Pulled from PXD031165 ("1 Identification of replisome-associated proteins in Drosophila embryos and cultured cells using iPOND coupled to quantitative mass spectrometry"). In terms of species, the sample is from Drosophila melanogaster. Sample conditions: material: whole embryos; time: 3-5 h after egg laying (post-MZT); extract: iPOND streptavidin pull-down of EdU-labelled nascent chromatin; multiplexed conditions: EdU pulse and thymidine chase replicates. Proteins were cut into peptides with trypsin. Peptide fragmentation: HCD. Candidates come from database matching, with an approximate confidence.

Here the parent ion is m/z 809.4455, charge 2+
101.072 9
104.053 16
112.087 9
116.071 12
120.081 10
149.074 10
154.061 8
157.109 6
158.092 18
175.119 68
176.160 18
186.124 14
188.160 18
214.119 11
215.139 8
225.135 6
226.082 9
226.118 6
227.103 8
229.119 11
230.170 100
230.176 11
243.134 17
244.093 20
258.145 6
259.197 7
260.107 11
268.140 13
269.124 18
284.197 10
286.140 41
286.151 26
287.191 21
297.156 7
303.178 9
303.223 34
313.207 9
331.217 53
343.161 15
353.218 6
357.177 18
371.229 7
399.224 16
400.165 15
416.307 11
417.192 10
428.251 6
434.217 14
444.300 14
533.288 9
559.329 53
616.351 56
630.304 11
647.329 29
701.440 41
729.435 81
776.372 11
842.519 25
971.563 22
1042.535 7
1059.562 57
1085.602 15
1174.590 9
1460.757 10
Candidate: (tmt)-TIDGLIENVMQR (prob. 99%)
Calculated monoisotopic mass: 1616.8759 Da
Mass error: +0.3 ppm
Intensity explained: 81%
Backbone bonds with an ion: 11 of 11
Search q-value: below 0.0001
Organism: Drosophila melanogaster
Neutral mass: 1616.876 Da
Explained peaks:
101.072 9 imm Q
104.053 16 imm M
112.087 9 imm R-NH3
116.071 12 ?
120.081 10 ?
149.074 10 ?
154.061 8 ?
157.109 6 y1-H2O
158.092 18 y1-NH3
175.119 68 y1
176.160 18 ?
186.124 14 int. NV-CO
188.160 18 ?
214.119 11 int. NV
215.139 8 int. IE-CO
225.135 6 ?
226.082 9 int. EN-H2O
226.118 6 ?
227.103 8 ?
229.119 11 int. ID
230.170 100 whole tag
230.176 11 ?
243.134 17 int. IE
244.093 20 int. EN
258.145 6 ?
259.197 7 ?
260.107 11 int. MQ
268.140 13 ?
269.124 18 ?
284.197 10 int. GLI
286.140 41 int. IDG
286.151 26 y2-NH3
287.191 21 ?
297.156 7 ?
303.178 9 y2
303.223 34 a1
313.207 9 ?
331.217 53 b1
343.161 15 int. ENV
353.218 6 ?
357.177 18 int. IEN
371.229 7 ?
399.224 16 int. IDGL
400.165 15 ?
416.307 11 a2
417.192 10 y3-NH3
428.251 6 ?
434.217 14 y3
444.300 14 b2
533.288 9 y4
559.329 53 b3
616.351 56 b4
630.304 11 y5-NH3
647.329 29 y5
701.440 41 a5
729.435 81 b5
776.372 11 y6
842.519 25 b6
971.563 22 b7
1042.535 7 y9-NH3
1059.562 57 y9
1085.602 15 b8
1174.590 9 y10
1460.757 10 ?